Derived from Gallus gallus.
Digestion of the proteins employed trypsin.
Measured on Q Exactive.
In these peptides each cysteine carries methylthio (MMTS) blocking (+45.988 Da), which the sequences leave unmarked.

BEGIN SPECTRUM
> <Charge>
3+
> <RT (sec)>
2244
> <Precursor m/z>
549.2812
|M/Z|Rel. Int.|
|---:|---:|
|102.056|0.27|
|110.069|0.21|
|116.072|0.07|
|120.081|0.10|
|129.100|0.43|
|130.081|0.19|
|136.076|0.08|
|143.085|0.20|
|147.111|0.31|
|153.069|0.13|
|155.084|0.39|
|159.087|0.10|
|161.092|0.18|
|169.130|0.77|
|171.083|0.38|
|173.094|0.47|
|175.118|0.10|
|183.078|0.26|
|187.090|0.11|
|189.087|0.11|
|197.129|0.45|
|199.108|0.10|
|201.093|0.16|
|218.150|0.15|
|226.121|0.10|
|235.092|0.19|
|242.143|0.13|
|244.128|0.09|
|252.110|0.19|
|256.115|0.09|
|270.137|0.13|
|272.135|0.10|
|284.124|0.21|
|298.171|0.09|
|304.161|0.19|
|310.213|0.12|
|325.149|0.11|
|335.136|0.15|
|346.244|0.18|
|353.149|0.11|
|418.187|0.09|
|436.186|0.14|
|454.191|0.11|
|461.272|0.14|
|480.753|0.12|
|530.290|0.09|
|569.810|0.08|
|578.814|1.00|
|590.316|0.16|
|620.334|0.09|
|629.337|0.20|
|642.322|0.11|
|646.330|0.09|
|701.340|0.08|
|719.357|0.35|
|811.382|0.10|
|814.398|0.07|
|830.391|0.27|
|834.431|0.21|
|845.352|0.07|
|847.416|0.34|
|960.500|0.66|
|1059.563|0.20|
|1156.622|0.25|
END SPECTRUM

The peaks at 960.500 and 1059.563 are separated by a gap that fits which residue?
The gap comes to 99.063. The residue that fits is valine (V), residue mass 99.068.

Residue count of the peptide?
Its length is 15 residues.

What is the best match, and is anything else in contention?
EATSTPVLQEEDKAK
Estimated probability: 0.99

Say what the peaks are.
147.111 (y1), 218.150 (y2), 346.244 (y3), 461.272 (y4), 590.316 (y5), 719.357 (y6), 847.416 (y7), 960.500 (y8), 480.753 (y8++), 1059.563 (y9), 530.290 (y9++), 1156.622 (y10), 578.814 (y10++), 629.337 (y11++), 701.340 (y6-H2O), 830.391 (y7-NH3), 569.810 (y10-H2O++), 620.334 (y11-H2O++), 183.078 (b2-H2O), 284.124 (b3-H2O), 102.056 (a1), 173.094 (a2), 161.092 (int. TS-CO), 189.087 (int. TS), 197.129 (int. PV), 199.108 (int. TP), 244.128 (int. DK), 310.213 (int. PVL)